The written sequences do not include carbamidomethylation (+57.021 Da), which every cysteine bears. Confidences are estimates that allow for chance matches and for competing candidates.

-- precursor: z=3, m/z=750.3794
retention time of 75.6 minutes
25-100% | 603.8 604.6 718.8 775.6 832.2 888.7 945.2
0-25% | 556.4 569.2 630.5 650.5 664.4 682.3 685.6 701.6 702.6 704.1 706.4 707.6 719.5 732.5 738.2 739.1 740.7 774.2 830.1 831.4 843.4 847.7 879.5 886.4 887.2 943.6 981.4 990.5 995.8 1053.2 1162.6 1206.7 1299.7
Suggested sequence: SGDTLLLLHHGDFSAEEVFR(+6)
Estimated confidence: 0.99
Modifications: a heavy SILAC label on R20
Monoisotopic mass: 2248.1220 Da
Explained intensity: 55%
Cleavages seen: 12 of 19
Order not fixed by the main ion series: S1-G2, G11-D12, S14-E16, E17-R20
Matched peaks: 556.4 (y4) | 569.2 (b6-H2O) | 630.5 (b12++ or y16+++) | 650.5 (y11++) | 664.4 (y17+++) | 682.3 (b7-H2O) | 704.1 (b13++) | 718.8 (y12++) | 738.2 (y6-H2O or b14-H2O++) | 775.6 (y13++) | 832.2 (y14++) | 843.4 (y7) | 847.7 (b16++) | 879.5 (y15-H2O++) | 888.7 (y15++) | 945.2 (y16++) | 990.5 (y8) | 995.8 (y17++) | 1053.2 (y18++) | 1162.6 (y10) | 1299.7 (y11)

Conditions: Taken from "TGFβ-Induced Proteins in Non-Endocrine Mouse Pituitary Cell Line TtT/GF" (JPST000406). The specimen is from Mus musculus. The sample: strain: TtT/GF; material: cultured cells; silac mix: vehicle (light) and TGFβ (heavy); fraction: fraction 5. Peptides were produced with trypsin as the protease. Tandem mass spectra were obtained on LTQ Orbitrap. The fragment scans are low resolution (about ±0.5 m/z).